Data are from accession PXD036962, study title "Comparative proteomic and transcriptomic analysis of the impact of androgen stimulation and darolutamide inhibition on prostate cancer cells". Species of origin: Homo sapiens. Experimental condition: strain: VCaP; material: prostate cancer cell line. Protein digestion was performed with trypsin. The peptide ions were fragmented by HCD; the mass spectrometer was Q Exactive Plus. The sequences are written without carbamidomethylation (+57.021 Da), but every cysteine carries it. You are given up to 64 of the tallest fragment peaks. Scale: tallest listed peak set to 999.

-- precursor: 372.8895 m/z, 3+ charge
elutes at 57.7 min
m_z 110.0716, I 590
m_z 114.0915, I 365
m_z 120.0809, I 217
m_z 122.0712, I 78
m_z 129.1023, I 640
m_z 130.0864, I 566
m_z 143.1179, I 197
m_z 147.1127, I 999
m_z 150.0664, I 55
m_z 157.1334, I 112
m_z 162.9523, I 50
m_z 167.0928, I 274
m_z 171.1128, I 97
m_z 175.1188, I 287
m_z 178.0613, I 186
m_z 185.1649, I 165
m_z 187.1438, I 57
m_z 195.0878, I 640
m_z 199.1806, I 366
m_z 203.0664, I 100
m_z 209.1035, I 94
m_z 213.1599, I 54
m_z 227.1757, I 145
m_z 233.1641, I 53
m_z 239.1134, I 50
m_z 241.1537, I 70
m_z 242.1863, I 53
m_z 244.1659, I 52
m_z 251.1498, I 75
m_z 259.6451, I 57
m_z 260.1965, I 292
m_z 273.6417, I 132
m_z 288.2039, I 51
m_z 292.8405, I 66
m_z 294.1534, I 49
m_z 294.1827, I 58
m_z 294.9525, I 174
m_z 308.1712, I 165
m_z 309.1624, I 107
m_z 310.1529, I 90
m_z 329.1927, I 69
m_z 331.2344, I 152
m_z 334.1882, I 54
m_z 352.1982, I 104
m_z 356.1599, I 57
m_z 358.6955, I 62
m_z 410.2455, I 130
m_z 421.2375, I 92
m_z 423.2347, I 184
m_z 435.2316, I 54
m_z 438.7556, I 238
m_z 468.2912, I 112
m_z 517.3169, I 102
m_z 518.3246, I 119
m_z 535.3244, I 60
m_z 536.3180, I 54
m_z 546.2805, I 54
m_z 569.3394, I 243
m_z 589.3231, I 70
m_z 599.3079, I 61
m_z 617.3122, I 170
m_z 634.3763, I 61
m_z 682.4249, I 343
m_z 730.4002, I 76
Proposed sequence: [+27.9949]-IVGHLTHALK
Confidence: 85%
Molecular formula: C51H85N15O13 | Theoretical neutral mass: 1115.6451 Da | Share of listed intensity explained: 53% | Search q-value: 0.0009 | Protein: Acetyl-CoA acetyltransferase, mitochondrial (ACAT1, P24752) | Organism: Homo sapiens | Neutral mass: 1115.647 Da | Stretches of unproven order: I1-V2
Marked peaks:
110.0716,imm. H
114.0915,a1
129.1023,y1-H2O
130.0864,y1-NH3
147.1127,y1
213.1599,a2
241.1537,b2
242.1863,y2-H2O
260.1965,y2
292.8405,y8^3
294.1534,int(VGH)
308.1712,int(GHL)
310.1529,int(THA)
331.2344,y3
334.1882,int(HLT-H2O)
352.1982,int(HLT)
410.2455,y7^2
423.2347,int(LTHA)
435.2316,b4
438.7556,y8^2
468.2912,y4
569.3394,y5
682.4249,y6